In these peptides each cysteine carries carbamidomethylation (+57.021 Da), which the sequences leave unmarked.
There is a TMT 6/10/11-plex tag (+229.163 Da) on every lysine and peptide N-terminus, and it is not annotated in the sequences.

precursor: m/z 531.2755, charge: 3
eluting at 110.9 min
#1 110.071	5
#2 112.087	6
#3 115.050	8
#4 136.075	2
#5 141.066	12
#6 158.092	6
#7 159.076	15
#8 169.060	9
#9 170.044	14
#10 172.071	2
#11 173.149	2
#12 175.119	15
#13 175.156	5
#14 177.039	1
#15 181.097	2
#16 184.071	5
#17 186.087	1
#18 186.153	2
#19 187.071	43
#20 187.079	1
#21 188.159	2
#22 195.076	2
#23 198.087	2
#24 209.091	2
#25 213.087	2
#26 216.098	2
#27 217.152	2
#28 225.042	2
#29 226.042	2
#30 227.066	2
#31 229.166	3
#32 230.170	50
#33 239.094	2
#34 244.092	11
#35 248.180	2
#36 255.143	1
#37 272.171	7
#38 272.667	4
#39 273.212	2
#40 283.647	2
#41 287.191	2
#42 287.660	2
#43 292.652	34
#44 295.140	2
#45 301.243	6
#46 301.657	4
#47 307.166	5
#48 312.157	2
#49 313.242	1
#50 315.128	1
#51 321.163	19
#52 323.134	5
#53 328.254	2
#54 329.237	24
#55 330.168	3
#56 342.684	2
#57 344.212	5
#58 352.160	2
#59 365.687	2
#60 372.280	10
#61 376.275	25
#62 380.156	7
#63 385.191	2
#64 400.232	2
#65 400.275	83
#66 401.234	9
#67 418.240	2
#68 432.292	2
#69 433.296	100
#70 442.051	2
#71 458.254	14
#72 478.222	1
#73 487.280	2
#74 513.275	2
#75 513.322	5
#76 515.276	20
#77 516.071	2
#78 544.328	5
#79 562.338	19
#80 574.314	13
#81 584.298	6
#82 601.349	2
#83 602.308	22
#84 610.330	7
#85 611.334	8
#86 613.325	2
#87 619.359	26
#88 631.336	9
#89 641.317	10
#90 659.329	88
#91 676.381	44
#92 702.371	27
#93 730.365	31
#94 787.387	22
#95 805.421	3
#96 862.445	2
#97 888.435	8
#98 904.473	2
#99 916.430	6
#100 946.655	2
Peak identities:
mz,ion
376.275,y1
433.296,y2
217.152,y2^2+
562.338,y3
619.359,y4
676.381,y5
805.421,y6
862.445,y7
287.191,b1
344.212,b2
401.234,b3
458.254,b4
515.276,b5
602.308,b6
659.329,b7
730.365,b8
787.387,b9
916.430,b10
544.328,y3-H2O
272.667,y3-H2O^2+
601.349,y4-H2O
584.298,b6-H2O
641.317,b7-H2O
487.280,a5
574.314,a6
631.336,a7
702.371,a8
888.435,a10
115.050,internal-GG
159.076,internal-GE-CO
169.060,internal-GE-H2O
172.071,internal-GGG
186.087,internal-GAG
187.071,internal-GE
198.087,internal-SGA-H2O
216.098,internal-SGA
244.092,internal-GEG
315.128,internal-GAGE
230.170,tag ion
Candidate sequences:
#1 GGGGGSGAGEGGEGK (almost certain, 99%)
Mods: only the fixed ones
Chemical formula: C58[13C]8H108N18[15N]2O25
Error: +2.7 ppm
Bonds covered: 14 of 14
Protein: Uncharacterized protein (CHLRE_01g032150v5, A0A2K3E6T1)
Protein positions: 714-728
Organism: Chlamydomonas reinhardtii
Order taken from the database: none

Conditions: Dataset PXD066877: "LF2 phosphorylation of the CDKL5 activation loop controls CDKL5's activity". Species of origin: Chlamydomonas reinhardtii. Conditions of this sample: method: TMT 6-plex, Q Exactive Plus. Cleavage enzyme: trypsin. Fragmentation was done with HCD.